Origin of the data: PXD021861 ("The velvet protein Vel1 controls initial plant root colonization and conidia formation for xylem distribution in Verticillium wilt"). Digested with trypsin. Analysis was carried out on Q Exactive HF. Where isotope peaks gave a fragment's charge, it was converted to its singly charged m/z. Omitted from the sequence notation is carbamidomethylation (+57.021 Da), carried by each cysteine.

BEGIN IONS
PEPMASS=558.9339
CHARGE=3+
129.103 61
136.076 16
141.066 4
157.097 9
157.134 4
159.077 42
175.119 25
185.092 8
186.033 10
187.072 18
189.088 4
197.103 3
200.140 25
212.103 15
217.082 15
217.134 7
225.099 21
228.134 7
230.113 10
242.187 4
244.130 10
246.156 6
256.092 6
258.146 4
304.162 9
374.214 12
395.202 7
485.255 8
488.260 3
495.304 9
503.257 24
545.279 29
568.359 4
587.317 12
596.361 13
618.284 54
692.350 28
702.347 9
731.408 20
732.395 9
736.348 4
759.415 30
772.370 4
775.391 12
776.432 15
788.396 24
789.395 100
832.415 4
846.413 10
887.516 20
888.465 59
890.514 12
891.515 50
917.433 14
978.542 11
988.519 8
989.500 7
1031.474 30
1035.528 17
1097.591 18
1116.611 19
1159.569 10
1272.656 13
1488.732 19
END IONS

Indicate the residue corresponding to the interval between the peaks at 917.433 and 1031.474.
It works out to 114.041, which fits asparagine (N) (residue mass 114.043).

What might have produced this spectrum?
- DASELKNEGLDEQAR, confident, 99%

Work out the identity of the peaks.
159.077 = a2, 175.119 = y1, 187.072 = b2, 246.156 = y2, 256.092 = b3-H2O, 374.214 = y3, 503.257 = y4, 618.284 = y5, 692.350 = y12-H2O++, 736.348 = y13-NH3++, 788.396 = y7, 917.433 = y8, 1031.474 = y9, 1159.569 = y10, 1272.656 = y11, 1488.732 = y13

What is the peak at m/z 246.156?
m/z 246.156: y2, the last 2 residues (AR), charge 1+.

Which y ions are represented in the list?
y1, y2, y3, y4, y5, y7, y8, y9, y10, y11 and y13.

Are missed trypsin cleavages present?
Yes, 1: after K6.

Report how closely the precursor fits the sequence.
Against the calculated m/z of 558.9358, the error is -3.5 ppm.